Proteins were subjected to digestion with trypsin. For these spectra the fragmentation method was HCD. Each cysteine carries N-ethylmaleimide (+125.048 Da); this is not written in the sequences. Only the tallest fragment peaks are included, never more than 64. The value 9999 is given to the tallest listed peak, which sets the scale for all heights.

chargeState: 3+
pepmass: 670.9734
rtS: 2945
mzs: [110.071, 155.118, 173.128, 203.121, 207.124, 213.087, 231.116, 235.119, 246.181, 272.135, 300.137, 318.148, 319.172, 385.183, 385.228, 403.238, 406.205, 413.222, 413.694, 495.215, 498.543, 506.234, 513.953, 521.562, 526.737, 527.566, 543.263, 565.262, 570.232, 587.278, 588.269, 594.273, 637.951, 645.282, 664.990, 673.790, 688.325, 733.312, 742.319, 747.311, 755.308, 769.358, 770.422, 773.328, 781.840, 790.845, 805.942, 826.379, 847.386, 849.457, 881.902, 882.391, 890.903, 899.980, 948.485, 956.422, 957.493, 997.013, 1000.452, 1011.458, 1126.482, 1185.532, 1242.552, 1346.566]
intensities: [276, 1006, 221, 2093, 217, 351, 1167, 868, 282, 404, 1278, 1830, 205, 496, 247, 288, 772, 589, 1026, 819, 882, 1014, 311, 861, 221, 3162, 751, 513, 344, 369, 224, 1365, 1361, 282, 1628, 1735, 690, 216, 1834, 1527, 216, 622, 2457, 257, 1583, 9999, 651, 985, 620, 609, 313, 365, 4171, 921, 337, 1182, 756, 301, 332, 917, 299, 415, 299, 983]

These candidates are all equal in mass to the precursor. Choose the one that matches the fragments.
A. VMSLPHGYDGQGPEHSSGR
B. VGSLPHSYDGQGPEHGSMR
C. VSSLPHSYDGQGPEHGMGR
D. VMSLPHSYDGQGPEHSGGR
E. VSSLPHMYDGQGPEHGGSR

Option: A; peptide: VMSLPHGYDGQGPEHSSGR. Match counts for b and y ions: 24 for A, 2 for B, 1 for C, 9 for D and 2 for E.

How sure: 99%
Fragment annotation:
319.172,y(3)
406.205,y(4)
543.263,y(5)
272.135,y(5)++
769.358,y(7)
385.183,y(7)++
826.379,y(8)
413.694,y(8)++
1011.458,y(10)
506.234,y(10)++
1126.482,y(11)
645.282,y(12)++
1346.566,y(13)
673.790,y(13)++
742.319,y(14)++
790.845,y(15)++
847.386,y(16)++
565.262,y(16)+++
890.903,y(17)++
594.273,y(17)+++
956.422,y(18)++
637.951,y(18)+++
231.116,b(2)
318.148,b(3)
1000.452,b(9)
1185.532,b(11)
1242.552,b(12)
733.312,y(14)-H2O++
781.840,y(15)-H2O++
881.902,y(17)-H2O++
882.391,y(17)-NH3++
300.137,b(3)-H2O
413.222,b(4)-H2O
203.121,a(2)
207.124,int(PH-CO)
235.119,int(PH)
570.232,int(PHGYD)
110.071,imm. H